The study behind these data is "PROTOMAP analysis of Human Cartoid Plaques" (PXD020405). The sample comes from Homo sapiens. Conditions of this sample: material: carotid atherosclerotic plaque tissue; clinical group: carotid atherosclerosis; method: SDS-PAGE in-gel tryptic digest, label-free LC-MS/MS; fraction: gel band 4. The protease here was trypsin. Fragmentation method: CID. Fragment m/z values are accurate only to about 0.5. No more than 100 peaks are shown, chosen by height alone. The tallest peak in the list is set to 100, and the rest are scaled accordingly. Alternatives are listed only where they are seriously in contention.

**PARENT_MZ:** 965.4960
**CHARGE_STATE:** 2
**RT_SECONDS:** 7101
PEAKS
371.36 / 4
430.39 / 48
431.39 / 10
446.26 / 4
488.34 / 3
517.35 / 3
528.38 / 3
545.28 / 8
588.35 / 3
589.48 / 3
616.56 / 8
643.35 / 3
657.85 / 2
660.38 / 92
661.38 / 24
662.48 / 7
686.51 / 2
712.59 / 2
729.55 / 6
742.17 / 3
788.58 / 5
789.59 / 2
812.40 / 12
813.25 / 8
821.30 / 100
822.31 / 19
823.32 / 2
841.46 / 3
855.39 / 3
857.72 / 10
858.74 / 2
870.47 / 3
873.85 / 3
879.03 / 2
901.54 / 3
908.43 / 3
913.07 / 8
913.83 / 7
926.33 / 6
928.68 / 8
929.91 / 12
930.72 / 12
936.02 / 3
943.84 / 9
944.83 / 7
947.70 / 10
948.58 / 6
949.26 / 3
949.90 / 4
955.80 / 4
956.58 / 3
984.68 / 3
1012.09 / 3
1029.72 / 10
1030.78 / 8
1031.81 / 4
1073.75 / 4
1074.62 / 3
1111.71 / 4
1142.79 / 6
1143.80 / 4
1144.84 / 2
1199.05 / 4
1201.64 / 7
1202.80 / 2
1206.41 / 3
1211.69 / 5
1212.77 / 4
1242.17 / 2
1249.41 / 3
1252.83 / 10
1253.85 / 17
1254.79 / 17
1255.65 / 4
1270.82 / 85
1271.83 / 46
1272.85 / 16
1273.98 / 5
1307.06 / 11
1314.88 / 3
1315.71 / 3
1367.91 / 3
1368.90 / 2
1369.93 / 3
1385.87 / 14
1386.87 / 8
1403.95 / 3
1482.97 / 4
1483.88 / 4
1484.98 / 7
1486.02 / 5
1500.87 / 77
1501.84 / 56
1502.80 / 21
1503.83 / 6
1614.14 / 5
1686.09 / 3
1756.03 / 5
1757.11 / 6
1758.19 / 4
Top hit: C(pam)DRVDQLTAQLADLAAR
Confidence: leaning, 65%
Close rivals: none of these, doubtful, 35%
Annotation:
y4: 430.39
y4 13C: 431.39
b3: 446.26
a4: 517.35
y6: 616.56
b5-NH3: 643.35
b5: 660.38
b5 13C: 661.38
y7-NH3: 712.59
y7: 729.55
b6: 788.58
b6 13C: 789.59
y15²⁺: 821.30
y8: 857.72
y8 13C: 858.74
b7: 901.54
y9: 928.68
b8-H2O: 984.68
y10: 1029.72
y10 13C: 1030.78
b9: 1073.75
y11: 1142.79
y11 13C: 1143.80
b10: 1201.64
b10 13C: 1202.80
y12-H2O: 1252.83
y12-NH3: 1253.85
y12-NH3 13C: 1254.79
y12: 1270.82
y12 13C: 1271.83
b11: 1314.88
b11 13C: 1315.71
y13: 1385.87
y13 13C: 1386.87
y14: 1484.98
y14 13C: 1486.02
b13: 1500.87
b13 13C: 1501.84